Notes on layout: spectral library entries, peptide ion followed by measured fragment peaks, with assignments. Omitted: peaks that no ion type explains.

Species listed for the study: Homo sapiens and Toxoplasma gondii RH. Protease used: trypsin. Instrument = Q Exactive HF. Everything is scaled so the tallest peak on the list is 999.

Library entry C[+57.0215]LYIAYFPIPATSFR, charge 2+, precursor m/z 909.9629
437.186; 147 "b3+",
678.353; 64 "y6+",
888.496; 774 "y8+",
1028.504; 77 "b8+",
1035.569; 579 "y9+",
1198.625; 785 "y10+",
1269.672; 999 "y11+",
1382.739; 103 "y12+"
Estimated confidence: 0.90